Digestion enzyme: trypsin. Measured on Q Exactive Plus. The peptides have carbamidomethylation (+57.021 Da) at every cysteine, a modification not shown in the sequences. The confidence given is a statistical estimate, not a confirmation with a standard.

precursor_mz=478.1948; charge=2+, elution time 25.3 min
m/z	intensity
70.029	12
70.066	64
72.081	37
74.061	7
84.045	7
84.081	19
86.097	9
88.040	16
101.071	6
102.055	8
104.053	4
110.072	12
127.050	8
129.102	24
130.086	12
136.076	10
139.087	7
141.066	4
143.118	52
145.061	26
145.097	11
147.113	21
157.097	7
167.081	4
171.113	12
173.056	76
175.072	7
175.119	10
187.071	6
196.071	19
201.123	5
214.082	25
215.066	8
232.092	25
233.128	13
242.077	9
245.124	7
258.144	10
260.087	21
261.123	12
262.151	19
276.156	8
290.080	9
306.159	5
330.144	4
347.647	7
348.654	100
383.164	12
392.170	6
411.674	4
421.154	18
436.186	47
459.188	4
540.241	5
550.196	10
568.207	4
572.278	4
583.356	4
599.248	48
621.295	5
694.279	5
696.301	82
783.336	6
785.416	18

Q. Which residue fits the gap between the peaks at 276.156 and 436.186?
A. Peak-to-peak difference 160.030; matches cysteine (C) with carbamidomethylation, residue mass 160.031.

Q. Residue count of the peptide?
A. It contains 8 residues.

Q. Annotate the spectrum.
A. y1 (147.113), y2 (276.156), y3 (436.186), y4 (599.248), y5 (696.301), y5^2+ (348.654), y6 (783.336), y6^2+ (392.170), b2 (173.056), b3 (260.087), y1-18 (129.102), y1-17 (130.086), y2-18 (258.144), y6-18^2+ (383.164), y7-18^2+ (411.674), b3-18 (242.077), a1 (88.040), a2 (145.061), a3 (232.092), int PY-28 (233.128), int PY (261.123), int CE (290.080), int PYC (421.154), int PYCE (550.196), imm(P) (70.066), imm(E-18) (84.045), imm(K-17) (84.081), imm(E) (102.055), imm(Y) (136.076)

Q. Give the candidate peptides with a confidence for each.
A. DGSPYCEK
Conf.: 99%

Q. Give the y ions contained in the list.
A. y1, y2, y3, y4, y5 and y6.

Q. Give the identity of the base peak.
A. m/z: 348.654 | Ion: y5^2+ | Description: the last 5 residues (PYCEK), charge 2+